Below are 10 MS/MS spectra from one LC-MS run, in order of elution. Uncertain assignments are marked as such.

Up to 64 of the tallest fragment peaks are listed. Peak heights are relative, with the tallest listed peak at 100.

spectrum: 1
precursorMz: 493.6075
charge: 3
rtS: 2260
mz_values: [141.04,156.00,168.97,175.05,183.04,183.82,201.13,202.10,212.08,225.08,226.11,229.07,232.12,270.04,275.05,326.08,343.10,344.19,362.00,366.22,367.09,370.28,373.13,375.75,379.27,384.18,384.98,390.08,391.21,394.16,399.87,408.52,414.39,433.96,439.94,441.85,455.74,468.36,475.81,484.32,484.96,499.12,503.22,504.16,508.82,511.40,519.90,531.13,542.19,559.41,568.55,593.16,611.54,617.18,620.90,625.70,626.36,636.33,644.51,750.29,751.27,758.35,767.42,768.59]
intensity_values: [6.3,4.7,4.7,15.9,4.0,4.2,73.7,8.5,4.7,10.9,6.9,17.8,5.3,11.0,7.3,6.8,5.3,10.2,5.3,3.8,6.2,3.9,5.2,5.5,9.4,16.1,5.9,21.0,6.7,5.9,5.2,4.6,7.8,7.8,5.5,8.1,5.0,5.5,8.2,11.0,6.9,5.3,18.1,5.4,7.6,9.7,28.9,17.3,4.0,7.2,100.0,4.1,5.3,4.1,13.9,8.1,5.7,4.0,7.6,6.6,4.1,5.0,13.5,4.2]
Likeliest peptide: DIDPATVPKPNRR
Confidence in the match: secure
Chemical formula: C63H107N21O20
Peaks accounted for: [(568.55, "y10++"), (201.13, "a2+"), (519.90, "y9++"), (229.07, "b2+"), (384.18, "y6++"), (175.05, "y1+"), (767.42, "y6+"), (484.32, "y8++"), (344.19, "b3+"), (379.27, "y10+++"), (625.70, "y11++"), (768.59, "y6+ isotope"), (542.19, "y4+")]

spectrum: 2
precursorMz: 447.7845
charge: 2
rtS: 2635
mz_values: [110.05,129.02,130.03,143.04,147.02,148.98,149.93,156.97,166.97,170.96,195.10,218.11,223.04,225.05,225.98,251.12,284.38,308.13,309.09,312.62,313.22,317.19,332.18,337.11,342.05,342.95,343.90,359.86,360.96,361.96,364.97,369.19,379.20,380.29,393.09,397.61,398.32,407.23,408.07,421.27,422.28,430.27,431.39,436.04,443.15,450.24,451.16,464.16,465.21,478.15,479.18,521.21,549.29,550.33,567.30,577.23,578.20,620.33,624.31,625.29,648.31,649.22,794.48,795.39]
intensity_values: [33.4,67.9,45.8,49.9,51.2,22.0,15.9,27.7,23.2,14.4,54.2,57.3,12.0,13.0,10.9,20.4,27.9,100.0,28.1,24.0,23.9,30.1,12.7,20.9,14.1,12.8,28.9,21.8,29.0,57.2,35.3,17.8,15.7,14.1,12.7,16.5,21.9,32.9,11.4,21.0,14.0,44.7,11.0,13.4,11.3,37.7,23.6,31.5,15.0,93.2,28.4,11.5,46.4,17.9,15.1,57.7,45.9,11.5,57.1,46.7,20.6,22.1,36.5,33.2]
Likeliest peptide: VGLGHLVAK via the M+1 peak
Confidence in the match: secure
Chemical formula: C41H72N12O10
Peaks accounted for: [(129.02, "a2+"), (577.23, "b6+"), (218.11, "y2+"), (624.31, "y6+"), (147.02, "y1+"), (430.27, "y4+"), (794.48, "y8+"), (110.05, "immonium H"), (464.16, "b5+"), (317.19, "y3+"), (284.38, "y5++"), (156.97, "b2+"), (312.62, "y6++"), (369.19, "y7++"), (567.30, "y5+"), (431.39, "y4+ isotope")]

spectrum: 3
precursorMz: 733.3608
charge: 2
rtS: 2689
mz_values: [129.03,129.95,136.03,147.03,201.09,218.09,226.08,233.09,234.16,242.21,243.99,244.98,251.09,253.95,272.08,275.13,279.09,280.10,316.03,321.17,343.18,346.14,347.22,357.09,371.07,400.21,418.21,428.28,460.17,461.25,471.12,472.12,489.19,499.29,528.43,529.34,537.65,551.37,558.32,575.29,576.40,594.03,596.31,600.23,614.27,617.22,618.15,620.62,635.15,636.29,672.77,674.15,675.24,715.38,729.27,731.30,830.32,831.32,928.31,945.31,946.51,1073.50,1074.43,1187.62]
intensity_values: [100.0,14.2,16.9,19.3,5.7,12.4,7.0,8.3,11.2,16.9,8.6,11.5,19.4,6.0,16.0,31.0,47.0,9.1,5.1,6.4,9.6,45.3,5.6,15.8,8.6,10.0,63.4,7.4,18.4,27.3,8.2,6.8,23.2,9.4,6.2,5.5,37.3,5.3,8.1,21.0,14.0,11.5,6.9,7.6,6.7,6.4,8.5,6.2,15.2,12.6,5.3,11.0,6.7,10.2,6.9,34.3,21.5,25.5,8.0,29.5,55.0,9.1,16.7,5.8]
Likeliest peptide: YDIKDVGVDN[+0.9840]AGAK
Confidence in the match: favoured
Peaks accounted for: [(129.03, "y1-H2O+"), (946.51, "y10+"), (279.09, "b2+"), (346.14, "y4+"), (537.65, "y11++"), (275.13, "y3+"), (461.25, "y5+"), (831.32, "y9+"), (251.09, "a2+"), (147.03, "y1+"), (1074.43, "y11+"), (635.15, "b5+"), (218.09, "y2+"), (618.15, "b5-NH3+"), (928.31, "y10-H2O+"), (596.31, "b11++"), (617.22, "b5-H2O+"), (1187.62, "y12+"), (201.09, "y2-NH3+")]

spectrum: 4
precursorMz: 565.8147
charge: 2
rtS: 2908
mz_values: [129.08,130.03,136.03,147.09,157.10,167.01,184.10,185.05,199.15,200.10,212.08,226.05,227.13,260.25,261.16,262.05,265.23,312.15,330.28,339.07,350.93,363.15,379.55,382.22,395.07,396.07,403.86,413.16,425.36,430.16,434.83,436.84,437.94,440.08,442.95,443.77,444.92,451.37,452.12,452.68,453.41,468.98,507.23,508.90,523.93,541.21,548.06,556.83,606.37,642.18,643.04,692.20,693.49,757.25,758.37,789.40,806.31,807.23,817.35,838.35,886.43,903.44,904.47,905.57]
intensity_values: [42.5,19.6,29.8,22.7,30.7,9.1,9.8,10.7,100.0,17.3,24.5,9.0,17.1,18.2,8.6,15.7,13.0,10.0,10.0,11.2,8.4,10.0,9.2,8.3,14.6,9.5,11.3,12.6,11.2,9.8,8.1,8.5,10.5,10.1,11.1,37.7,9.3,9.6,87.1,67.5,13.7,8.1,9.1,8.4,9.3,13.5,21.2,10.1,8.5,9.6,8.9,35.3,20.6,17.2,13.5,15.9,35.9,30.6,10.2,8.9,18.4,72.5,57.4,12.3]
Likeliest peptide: LIPNSNKTDK via the M+1 peak
Confidence in the match: secure
Chemical formula: C48H84N14O17
Peaks accounted for: [(199.15, "a2+"), (452.12, "y8++"), (903.44, "y8+"), (129.08, "y1-H2O+"), (806.31, "y7+"), (692.20, "y6+"), (147.09, "y1+"), (227.13, "b2+"), (262.05, "y2+"), (403.86, "y7++"), (363.15, "y3+"), (507.23, "b5-H2O+"), (508.90, "y9++")]

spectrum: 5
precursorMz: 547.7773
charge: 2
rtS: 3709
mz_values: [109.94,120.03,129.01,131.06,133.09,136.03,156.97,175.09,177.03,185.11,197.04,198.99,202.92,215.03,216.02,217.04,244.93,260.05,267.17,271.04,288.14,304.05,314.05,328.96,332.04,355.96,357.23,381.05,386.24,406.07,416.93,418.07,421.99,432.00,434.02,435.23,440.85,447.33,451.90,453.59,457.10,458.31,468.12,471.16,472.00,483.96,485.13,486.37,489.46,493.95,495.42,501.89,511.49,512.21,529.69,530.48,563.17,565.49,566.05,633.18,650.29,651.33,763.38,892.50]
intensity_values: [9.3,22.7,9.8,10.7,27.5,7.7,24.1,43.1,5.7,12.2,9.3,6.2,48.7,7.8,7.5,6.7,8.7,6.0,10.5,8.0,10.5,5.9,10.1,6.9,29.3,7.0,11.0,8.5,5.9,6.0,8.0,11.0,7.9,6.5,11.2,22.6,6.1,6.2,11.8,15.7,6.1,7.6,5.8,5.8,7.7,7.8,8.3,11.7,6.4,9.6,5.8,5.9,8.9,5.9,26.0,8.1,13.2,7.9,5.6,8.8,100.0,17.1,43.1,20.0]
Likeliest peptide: SDEISQFLR
Confidence in the match: secure
Chemical formula: C47H75N13O17
Peaks accounted for: [(650.29, "y5+"), (202.92, "b2+"), (763.38, "y6+"), (175.09, "y1+"), (332.04, "b3+"), (156.97, "y1-H2O+"), (120.03, "immonium F"), (435.23, "y3+"), (892.50, "y7+"), (651.33, "y5+ isotope"), (563.17, "y4+"), (288.14, "y2+"), (314.05, "b3-H2O+"), (271.04, "y2-NH3+"), (304.05, "a3+")]

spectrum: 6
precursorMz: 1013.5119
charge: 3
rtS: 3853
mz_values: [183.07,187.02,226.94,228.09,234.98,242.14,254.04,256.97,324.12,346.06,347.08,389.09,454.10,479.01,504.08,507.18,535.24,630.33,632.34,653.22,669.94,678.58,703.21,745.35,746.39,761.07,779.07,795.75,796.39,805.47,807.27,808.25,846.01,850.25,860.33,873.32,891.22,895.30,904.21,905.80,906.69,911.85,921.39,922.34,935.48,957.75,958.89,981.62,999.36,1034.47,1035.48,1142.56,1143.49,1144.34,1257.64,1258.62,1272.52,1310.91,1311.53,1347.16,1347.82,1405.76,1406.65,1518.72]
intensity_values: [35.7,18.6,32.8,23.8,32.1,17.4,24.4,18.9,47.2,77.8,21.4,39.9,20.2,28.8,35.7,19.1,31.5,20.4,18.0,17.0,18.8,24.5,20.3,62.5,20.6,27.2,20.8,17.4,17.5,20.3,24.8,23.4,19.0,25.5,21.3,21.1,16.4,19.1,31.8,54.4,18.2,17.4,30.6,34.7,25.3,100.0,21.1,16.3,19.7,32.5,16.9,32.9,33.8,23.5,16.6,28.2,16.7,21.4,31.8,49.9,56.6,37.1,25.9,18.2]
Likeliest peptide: LNIGHSNANITGEQALFDGQ[+0.9840]PDLKDRIT
Confidence in the match: probable
Chemical formula: C130H208N38O46
Peaks accounted for: [(957.75, "y8+"), (745.35, "y6+"), (324.12, "b3-NH3+"), (389.09, "y3+"), (1405.76, "y12+"), (504.08, "y4+"), (1143.49, "y10+"), (1034.47, "b10+"), (535.24, "b5+"), (921.39, "b9+"), (1258.62, "y11+"), (761.07, "b15++"), (1406.65, "y12+ isotope"), (807.27, "b8+"), (1144.34, "y10+ isotope"), (860.33, "y7+"), (958.89, "y8+ isotope"), (746.39, "y6+ isotope"), (703.21, "y12++"), (846.01, "b24+++"), (1518.72, "y13+"), (632.34, "y5+"), (795.75, "y14++"), (1035.48, "b10+ isotope"), (891.22, "b17++")]

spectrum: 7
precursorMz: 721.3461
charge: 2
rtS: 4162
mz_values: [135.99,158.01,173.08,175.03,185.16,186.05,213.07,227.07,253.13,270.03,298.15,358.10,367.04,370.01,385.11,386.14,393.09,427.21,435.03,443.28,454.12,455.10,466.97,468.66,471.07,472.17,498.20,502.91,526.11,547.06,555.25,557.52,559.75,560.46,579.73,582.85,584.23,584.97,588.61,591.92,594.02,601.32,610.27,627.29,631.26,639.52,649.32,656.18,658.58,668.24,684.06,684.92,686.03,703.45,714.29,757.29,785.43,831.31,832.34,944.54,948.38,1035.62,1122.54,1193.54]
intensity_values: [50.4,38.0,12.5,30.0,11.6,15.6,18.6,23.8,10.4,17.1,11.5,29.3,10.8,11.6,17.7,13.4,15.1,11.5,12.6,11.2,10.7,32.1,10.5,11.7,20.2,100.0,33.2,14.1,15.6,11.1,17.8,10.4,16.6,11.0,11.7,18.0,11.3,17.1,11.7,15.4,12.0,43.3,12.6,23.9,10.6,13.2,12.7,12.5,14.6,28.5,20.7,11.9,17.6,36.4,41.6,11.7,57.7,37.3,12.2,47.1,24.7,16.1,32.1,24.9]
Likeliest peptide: DGPDIIFWAHDR
Confidence in the match: secure
Chemical formula: C66H92N18O19
Peaks accounted for: [(944.54, "y7+"), (831.31, "y6+"), (498.20, "y4+ or b5+"), (175.03, "y1+"), (684.06, "y5+"), (385.11, "b4+"), (270.03, "b3+"), (173.08, "b2+"), (832.34, "y6+ isotope"), (684.92, "y5+ isotope"), (427.21, "y3+"), (367.04, "b4-H2O+")]

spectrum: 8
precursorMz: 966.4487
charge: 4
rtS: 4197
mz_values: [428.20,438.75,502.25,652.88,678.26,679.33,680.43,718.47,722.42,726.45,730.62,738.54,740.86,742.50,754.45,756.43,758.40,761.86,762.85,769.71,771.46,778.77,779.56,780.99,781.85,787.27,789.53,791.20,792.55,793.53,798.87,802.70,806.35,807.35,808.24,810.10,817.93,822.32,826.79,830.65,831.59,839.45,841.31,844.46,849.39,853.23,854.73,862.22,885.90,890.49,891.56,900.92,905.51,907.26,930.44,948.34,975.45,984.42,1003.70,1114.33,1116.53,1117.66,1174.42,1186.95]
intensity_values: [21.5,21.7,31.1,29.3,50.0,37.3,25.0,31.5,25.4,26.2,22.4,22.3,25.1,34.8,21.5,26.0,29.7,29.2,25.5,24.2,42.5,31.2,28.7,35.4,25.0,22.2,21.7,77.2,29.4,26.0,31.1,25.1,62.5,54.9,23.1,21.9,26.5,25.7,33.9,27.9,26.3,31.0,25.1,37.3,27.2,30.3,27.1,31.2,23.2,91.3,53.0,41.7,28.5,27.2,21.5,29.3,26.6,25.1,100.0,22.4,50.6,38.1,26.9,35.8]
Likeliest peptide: RVGDFSEVLIGGGSGSAAAC[+57.0215]FGFSGGGNNNNVQGNSSGTR via the M+1 peak
Confidence in the match: probable
Chemical formula: C158H245N53O59S
Peaks accounted for: [(890.49, "b8+"), (791.20, "b7+"), (806.35, "y8+"), (891.56, "b8+ isotope"), (1116.53, "b10+"), (678.26, "y7+"), (1117.66, "b10+ isotope"), (502.25, "b9++"), (905.51, "y9+"), (738.54, "y15++"), (428.20, "b4+")]

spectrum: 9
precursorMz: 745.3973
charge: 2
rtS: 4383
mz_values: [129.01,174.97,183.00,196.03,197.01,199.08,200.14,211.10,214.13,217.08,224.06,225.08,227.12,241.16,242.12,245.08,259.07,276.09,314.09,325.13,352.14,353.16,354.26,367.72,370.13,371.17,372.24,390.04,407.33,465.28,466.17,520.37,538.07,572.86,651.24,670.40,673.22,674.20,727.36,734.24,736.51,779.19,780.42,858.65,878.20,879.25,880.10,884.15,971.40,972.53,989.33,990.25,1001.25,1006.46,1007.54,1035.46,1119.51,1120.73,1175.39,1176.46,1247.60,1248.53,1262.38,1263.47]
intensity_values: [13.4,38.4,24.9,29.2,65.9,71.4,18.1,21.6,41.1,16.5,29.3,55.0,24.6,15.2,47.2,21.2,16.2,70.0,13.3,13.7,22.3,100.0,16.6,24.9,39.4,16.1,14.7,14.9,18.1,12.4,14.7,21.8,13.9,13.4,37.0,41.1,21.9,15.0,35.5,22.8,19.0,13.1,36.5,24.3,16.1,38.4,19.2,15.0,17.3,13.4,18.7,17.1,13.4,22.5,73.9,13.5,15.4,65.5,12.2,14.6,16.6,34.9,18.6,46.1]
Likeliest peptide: QLQLQVQ[+0.9840]MLTMR
Confidence in the match: secure
Chemical formula: C63H112N18O19S2
Peaks accounted for: [(353.16, "b3-NH3+"), (1007.54, "y8+"), (1120.73, "y9+"), (225.08, "b2-NH3+"), (242.12, "b2+"), (214.13, "a2+"), (370.13, "b3+"), (174.97, "y1+"), (879.25, "y7+"), (651.24, "y5+"), (780.42, "y6+"), (1248.53, "y10+"), (224.06, "b2-H2O+"), (352.14, "b3-H2O+"), (520.37, "y4+"), (880.10, "y7+ isotope"), (736.51, "p-H2O++"), (989.33, "y8-H2O+"), (407.33, "y3+"), (354.26, "b3-NH3+ isotope"), (390.04, "y3-NH3+"), (466.17, "b4-NH3+"), (465.28, "b4-H2O+")]

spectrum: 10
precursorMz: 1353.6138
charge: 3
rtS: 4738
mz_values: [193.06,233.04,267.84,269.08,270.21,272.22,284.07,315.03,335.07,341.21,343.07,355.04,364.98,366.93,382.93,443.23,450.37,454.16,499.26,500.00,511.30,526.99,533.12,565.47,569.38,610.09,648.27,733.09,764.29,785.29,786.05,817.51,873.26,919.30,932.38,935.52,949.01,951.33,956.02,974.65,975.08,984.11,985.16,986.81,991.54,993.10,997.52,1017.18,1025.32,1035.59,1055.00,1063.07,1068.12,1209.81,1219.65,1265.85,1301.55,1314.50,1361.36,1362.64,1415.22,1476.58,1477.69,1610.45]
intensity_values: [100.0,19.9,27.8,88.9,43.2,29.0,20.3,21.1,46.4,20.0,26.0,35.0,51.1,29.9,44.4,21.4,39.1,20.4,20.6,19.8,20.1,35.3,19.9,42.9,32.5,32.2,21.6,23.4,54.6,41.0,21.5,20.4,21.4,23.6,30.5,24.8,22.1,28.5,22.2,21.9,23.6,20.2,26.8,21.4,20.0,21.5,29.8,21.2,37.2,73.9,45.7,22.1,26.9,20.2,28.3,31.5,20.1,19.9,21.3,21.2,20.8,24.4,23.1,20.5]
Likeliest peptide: HMNADTDYSIAEAAFNKGETAMTIN[+0.9840]GPWAWSNIDTSK
Confidence in the match: favoured
Peaks accounted for: [(269.08, "b2+"), (1035.59, "b9+"), (764.29, "y7+"), (335.07, "y3+"), (382.93, "y7++ or b3+"), (785.29, "b7+"), (450.37, "y4+"), (355.04, "a3+"), (569.38, "b5+"), (610.09, "b11++"), (997.52, "y18++"), (1219.65, "b11+"), (1476.58, "y13+"), (919.30, "b26+++"), (1477.69, "y13+ isotope"), (454.16, "b4+"), (511.30, "y9++")]

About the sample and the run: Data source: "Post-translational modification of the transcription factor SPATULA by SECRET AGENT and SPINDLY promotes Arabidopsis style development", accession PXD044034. This sample is of Arabidopsis thaliana origin. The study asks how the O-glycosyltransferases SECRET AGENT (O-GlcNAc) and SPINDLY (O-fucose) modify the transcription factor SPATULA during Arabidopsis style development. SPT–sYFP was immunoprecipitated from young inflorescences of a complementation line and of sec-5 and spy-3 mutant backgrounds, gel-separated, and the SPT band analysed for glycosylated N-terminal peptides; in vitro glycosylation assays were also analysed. Experimental condition: material: inflorescence. Cleaved with trypsin. Tandem mass spectra were obtained on Orbitrap Fusion by means of HCD fragmentation. Fragment m/z values are accurate only to about 0.5.